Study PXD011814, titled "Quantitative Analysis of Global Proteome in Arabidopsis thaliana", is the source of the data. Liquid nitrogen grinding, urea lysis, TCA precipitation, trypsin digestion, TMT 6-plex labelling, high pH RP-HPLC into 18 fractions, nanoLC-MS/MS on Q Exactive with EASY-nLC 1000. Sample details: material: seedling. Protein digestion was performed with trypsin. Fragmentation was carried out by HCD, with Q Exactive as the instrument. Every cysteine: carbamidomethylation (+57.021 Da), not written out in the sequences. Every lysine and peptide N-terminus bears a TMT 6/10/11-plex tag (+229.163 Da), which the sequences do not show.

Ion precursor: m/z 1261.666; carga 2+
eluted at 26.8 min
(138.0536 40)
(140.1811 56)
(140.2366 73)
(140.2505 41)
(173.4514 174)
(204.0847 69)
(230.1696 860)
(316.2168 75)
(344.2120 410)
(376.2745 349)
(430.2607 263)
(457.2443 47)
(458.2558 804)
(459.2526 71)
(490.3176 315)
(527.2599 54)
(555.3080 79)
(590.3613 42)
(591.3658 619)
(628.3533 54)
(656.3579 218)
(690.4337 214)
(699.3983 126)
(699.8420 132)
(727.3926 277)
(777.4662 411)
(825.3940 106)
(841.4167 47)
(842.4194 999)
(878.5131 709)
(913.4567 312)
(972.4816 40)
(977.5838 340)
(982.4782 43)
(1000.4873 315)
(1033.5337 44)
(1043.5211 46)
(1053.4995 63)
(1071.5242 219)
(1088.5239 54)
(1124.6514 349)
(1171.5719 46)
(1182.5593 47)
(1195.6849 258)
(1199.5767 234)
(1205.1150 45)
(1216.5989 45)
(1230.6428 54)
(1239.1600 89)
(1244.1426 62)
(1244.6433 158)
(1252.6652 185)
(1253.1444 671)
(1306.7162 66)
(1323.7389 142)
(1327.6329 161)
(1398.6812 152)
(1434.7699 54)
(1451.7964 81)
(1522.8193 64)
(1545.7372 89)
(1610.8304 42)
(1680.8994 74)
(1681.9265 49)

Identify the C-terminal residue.
That is lysine (K).

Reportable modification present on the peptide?
None.

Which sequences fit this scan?
NNPTADASAQQAFVTSVTNK, 0.99

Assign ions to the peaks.
230.17 intact tag; 316.22 a1; 344.21 b1; 376.27 y1; 430.26 a2; 458.26 b2; 490.32 y2; 555.31 b3; 591.37 y3; 656.36 b4; 690.43 y4; 699.40 a5; 727.39 b5; 777.47 y5; 825.39 b6-17; 842.42 b6; 878.51 y6; 913.46 b7; 977.58 y7; 982.48 b8-18; 1000.49 b8; 1071.52 b9; 1124.65 y8; 1182.56 b10-17; 1195.68 y9; 1199.58 b10; 1252.67 precursor-18^2; 1253.14 precursor-17^2; 1306.72 y10-17; 1323.74 y10; 1327.63 b11; 1398.68 b12; 1434.77 y11-17; 1451.80 y11; 1545.74 b13; 1680.90 y14

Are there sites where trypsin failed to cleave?
It has none.